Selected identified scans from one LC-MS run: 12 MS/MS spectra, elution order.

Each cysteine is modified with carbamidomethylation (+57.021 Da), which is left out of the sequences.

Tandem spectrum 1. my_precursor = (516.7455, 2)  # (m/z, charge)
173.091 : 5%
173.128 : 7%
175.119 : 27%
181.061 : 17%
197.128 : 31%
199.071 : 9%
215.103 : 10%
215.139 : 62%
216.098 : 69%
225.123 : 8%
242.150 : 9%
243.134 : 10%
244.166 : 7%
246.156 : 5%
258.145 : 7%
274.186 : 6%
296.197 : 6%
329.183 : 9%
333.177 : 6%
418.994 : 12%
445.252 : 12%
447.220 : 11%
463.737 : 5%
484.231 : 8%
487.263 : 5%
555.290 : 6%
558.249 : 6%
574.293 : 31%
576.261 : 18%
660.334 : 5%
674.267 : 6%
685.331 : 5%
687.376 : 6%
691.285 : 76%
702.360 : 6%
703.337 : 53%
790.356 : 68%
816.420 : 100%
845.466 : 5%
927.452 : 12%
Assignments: 333.177: y3, 447.220: y4, 576.261: y5, 691.285: y6, 790.356: y7, 243.134: b2, 258.145: y2-18, 558.249: y5-18, 674.267: y6-17, 225.123: b2-18, 215.139: a2
Suggested sequence: EIVDENGEK
Conf.: very strong, 99%
Other candidates: none in contention
Another precursor seems to contribute: SQLEEQAAR, 2+, precursor 516.26. Ions: 175.119: y1, 216.098: b2, 246.156: y2, 329.183: b3, 445.252: y4, 574.293: y5, 703.337: y6, 816.420: y7

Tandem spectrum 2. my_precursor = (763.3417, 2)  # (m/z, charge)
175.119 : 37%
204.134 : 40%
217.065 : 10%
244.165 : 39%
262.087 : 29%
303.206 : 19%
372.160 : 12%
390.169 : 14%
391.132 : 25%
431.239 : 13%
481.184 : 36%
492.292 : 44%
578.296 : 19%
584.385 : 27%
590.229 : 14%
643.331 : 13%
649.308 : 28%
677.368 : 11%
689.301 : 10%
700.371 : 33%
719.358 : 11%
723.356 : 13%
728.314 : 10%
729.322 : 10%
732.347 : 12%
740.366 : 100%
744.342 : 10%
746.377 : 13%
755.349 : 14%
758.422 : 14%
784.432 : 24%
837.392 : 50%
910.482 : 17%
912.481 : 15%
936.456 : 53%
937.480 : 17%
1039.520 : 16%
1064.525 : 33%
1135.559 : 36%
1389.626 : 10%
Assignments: 175.119: y1, 578.296: y5, 677.368: y6, 837.392: y7, 936.456: y8, 1064.525: y9, 1135.559: y10, 262.087: b2, 391.132: b3, 590.229: b5, 689.301: b6
Suggested sequence: M(+15.99)NEAQVCVSTTNR
Conf.: very strong, 99%
Other candidates: none in contention

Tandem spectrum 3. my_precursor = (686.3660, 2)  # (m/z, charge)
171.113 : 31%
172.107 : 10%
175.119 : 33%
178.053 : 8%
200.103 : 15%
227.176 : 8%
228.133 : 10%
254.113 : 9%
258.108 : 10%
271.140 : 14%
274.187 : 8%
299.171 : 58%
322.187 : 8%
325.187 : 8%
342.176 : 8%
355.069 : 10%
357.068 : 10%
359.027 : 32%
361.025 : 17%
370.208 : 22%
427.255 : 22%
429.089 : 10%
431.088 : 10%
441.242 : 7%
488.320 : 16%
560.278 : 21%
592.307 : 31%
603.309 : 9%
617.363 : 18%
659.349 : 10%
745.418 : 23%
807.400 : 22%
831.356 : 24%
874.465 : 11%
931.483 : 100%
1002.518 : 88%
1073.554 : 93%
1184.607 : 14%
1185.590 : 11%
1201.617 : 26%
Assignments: 175.119: y1, 274.187: y2, 488.320: y4, 617.363: y5, 745.418: y6, 874.465: y7, 931.483: y8, 1002.518: y9, 1073.554: y10, 1201.617: y11, 171.113: b2, 299.171: b3, 370.208: b4, 441.242: b5, 592.307: y11-18^2, 172.107: QA-28 internal, 200.103: QA internal, 228.133: VQ internal, 258.108: EQ internal, 271.140: QAA internal
Suggested sequence: AVQAAGEQETLVR
Conf.: very strong, 99%
Other candidates: none in contention

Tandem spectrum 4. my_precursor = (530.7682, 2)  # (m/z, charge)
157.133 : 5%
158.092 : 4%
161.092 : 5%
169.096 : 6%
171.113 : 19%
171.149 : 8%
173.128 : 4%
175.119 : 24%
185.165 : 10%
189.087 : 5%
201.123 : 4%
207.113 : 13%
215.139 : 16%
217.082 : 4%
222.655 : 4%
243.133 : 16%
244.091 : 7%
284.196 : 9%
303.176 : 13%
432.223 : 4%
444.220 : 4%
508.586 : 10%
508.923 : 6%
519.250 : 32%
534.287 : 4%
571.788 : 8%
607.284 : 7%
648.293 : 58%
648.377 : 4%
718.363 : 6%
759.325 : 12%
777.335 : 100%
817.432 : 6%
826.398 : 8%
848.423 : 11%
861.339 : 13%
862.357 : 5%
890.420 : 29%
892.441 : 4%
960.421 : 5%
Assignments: 175.119: y1, 303.176: y3, 432.223: y4, 519.250: y5, 648.293: y6, 777.335: y7, 890.420: y8, 171.113: b2, 284.196: b3, 158.092: y1-17, 759.325: y7-18, 189.087: ES-28 internal, 215.139: IE-28 internal, 217.082: ES internal, 243.133: IE internal
Suggested sequence: GLIEESEGAR
Conf.: very strong, 99%
Other candidates: none in contention

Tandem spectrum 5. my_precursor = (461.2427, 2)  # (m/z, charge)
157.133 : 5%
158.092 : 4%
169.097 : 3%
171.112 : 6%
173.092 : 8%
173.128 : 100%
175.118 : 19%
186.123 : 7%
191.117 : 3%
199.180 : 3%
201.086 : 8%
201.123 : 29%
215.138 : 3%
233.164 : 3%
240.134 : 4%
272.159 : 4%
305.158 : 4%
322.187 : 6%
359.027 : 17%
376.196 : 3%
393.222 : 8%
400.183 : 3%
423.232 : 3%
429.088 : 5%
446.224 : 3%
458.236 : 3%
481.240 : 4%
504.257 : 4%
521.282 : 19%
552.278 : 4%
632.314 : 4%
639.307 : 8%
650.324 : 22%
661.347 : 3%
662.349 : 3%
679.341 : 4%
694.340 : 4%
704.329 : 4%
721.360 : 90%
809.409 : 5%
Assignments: 175.118: y1, 322.187: y2, 393.222: y3, 521.282: y4, 650.324: y5, 721.360: y6, 201.123: b2, 272.159: b3, 158.092: y1-17, 305.158: y2-17, 376.196: y3-17, 504.257: y4-17, 632.314: y5-18, 704.329: y6-17, 173.128: a2, 173.092: AE-28 internal, 201.086: AE internal, 400.183: AEQA internal
Suggested sequence: SLAEQAFR
Conf.: very strong, 99%
Other candidates: none in contention

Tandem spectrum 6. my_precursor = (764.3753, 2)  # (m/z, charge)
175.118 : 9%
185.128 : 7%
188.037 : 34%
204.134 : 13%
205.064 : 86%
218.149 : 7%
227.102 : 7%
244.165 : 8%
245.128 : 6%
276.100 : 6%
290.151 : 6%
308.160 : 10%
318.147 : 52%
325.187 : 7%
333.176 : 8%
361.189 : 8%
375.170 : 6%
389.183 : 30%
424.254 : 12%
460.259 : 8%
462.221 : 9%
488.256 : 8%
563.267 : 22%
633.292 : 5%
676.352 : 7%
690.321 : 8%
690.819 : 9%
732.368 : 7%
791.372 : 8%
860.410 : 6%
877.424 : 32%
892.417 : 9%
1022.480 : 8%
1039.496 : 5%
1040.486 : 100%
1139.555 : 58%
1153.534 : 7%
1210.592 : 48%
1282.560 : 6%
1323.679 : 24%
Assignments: 204.134: y2, 333.176: y3, 462.221: y4, 563.267: y5, 676.352: y6, 877.424: y8, 1040.486: y9, 1139.555: y10, 1210.592: y11, 1323.679: y12, 205.064: b2, 318.147: b3, 389.183: b4, 488.256: b5, 1022.480: y9-18, 325.187: b4-64, 424.254: b5-64, 290.151: a3, 361.189: a4, 460.259: a5, 732.368: precursor-64^2, 185.128: LA internal
Suggested sequence: GM(+15.99)LAVYNSLTEEGK
Conf.: very strong, 99%
Other candidates: none in contention

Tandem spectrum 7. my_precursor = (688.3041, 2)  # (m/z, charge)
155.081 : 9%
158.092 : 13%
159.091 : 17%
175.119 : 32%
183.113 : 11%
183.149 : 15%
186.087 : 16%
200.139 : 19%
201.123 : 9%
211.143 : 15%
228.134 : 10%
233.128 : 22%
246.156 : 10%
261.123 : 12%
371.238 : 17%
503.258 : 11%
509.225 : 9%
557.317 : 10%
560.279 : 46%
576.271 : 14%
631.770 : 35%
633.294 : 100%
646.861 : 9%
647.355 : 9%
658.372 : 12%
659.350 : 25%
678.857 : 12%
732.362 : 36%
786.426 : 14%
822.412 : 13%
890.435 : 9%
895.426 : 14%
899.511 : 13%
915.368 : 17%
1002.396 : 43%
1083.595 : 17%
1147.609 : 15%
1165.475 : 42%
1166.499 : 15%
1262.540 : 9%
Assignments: 509.225: y4, 915.368: y8, 1002.396: y9, 1165.475: y10, 1262.540: y11, 631.770: y11^2, 211.143: b2, 261.123: y2-17, 183.149: a2
Suggested sequence: LPYSGSFDCAMK
Conf.: strong, 90%
Other candidates: none in contention

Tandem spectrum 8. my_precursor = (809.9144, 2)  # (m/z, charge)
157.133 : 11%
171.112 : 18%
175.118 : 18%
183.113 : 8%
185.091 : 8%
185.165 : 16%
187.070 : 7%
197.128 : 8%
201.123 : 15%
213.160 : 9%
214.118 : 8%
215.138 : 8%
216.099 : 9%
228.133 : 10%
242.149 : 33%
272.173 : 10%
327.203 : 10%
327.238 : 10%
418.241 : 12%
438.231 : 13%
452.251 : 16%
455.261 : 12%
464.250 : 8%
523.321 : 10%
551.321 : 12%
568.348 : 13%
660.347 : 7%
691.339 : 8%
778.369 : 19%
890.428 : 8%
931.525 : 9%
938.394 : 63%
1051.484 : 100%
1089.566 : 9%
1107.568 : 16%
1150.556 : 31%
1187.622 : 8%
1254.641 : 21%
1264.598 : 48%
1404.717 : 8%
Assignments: 175.118: y1, 418.241: y4, 691.339: y7, 778.369: y8, 938.394: y9, 1051.484: y10, 1150.556: y11, 1264.598: y12, 171.112: b2, 242.149: b3, 568.348: b6, 452.251: b5-17, 551.321: b6-17, 185.165: VL-28 internal, 187.070: AD internal, 213.160: VL internal, 214.118: NV internal, 228.133: IN internal, 327.203: INV internal
Suggested sequence: IGAINVLCSSADAATR
Conf.: very strong, 99%
Other candidates: none in contention

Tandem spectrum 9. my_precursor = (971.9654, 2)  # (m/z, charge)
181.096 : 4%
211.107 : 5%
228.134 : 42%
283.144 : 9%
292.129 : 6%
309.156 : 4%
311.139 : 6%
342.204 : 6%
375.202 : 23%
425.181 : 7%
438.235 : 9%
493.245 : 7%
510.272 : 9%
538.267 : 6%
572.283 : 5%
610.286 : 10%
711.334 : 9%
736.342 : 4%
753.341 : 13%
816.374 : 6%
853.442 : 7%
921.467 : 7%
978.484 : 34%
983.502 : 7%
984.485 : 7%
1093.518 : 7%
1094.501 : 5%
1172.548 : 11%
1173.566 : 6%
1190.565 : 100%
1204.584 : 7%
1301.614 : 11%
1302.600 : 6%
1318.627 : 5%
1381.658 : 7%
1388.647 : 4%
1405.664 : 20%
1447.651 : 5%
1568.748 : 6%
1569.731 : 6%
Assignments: 438.235: y4, 610.286: y6, 711.334: y7, 921.467: y9, 978.484: y10, 1093.518: y11, 1190.565: y12, 1318.627: y13, 1405.664: y14, 1568.748: y15, 228.134: b2, 375.202: b3, 538.267: b4, 1172.548: y12-18, 1301.614: y13-17, 1388.647: y14-17, 211.107: b2-17, 736.342: b6-17, 510.272: a4, 283.144: FY-28 internal, 292.129: GSF internal, 311.139: FY internal, 425.181: NFY internal
Suggested sequence: LNFYSQPDGPLTGDGSFK
Conf.: very strong, 99%
Other candidates: none in contention

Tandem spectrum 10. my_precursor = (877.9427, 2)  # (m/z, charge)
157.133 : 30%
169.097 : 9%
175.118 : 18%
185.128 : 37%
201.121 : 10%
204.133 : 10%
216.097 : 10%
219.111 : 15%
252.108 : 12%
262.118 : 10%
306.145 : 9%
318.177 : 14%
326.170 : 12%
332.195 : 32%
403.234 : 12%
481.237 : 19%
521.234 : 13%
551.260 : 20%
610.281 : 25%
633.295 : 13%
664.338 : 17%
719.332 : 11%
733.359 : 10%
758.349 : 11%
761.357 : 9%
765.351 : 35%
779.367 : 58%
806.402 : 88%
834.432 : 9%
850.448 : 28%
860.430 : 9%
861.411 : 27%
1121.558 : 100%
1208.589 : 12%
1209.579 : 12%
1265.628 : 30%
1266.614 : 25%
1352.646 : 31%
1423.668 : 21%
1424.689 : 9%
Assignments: 204.133: y2, 318.177: y3, 481.237: y4, 610.281: y5, 806.402: y7, 1121.558: y10, 1208.589: y11, 1265.628: y12, 1352.646: y13, 1423.668: y14, 185.128: b2, 332.195: b3, 403.234: b4, 860.430: b9-18, 157.133: a2, 169.097: AP internal, 216.097: ASG internal, 219.111: FA internal, 306.145: FAS internal, 326.170: PVE internal
Suggested sequence: AIFASGSPFAPVEYNGK
Conf.: very strong, 99%
Other candidates: none in contention

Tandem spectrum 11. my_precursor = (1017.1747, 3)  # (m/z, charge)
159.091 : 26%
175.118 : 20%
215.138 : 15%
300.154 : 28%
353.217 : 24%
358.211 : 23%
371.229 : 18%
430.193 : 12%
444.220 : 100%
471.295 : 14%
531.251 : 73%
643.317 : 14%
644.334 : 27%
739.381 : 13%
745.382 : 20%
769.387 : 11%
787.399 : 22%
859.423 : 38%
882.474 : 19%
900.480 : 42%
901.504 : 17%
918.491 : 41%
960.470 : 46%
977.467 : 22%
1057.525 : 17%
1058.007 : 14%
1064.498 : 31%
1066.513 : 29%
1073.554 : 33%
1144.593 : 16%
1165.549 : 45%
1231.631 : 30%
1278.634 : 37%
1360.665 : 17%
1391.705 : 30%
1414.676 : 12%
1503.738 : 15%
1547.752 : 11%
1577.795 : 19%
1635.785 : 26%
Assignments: 175.118: y1, 444.220: y4, 531.251: y5, 644.334: y6, 745.382: y7, 859.423: y8, 960.470: y9, 1073.554: y10, 1144.593: y11, 1231.631: y12, 1360.665: y13, 1066.513: y21^2, 918.491: b9, 1058.007: y21-17^2, 430.193: b5-18, 787.399: b8-18, 900.480: b9-18, 215.138: LT internal, 300.154: PTT internal, 358.211: PFL internal, 471.295: PFLI internal, 159.091: immonium W
Suggested sequence: TTSGTPFLIPTTGTGAWESALTNTLSPGDR
Conf.: strong, 90%
Other candidates: none in contention

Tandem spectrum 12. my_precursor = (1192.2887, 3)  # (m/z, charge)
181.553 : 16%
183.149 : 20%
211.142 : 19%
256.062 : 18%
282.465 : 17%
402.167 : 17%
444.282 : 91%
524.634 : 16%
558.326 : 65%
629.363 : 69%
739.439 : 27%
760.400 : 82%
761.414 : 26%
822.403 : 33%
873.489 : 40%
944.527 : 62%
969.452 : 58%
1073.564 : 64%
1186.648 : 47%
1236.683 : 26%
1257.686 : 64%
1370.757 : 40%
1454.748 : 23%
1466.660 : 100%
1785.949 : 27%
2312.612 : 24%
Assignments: 444.282: y4, 558.326: y5, 629.363: y6, 760.400: y7, 873.489: y8, 944.527: y9, 1073.564: y10, 1186.648: y11, 1257.686: y12, 1370.757: y13, 1785.949: y18, 822.403: b7, 969.452: b8, 1466.660: b13, 183.149: IP-28 internal, 211.142: IP internal
Suggested sequence: ELLSSYEFPGDDIPIISGSALLALEALMANPSIK
Conf.: strong, 90%
Other candidates: none in contention

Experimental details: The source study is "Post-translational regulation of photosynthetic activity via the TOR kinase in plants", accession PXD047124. Material from Nicotiana benthamiana was analysed. Agroinfiltrated leaves; biotin-labelled proteins enriched on streptavidin beads, or GFP-fusions immunoprecipitated with anti-GFP nanobody beads; on-bead or S-trap trypsin digestion; C18 nanoLC, Q Exactive Plus positive mode, top-10 DDA. Experimental condition: material: leaf; treatment: biotin labelling; time: 30 min; extract: streptavidin enrichment of biotinylated proteins. The proteins had been digested by trypsin. The fragmentation method was HCD.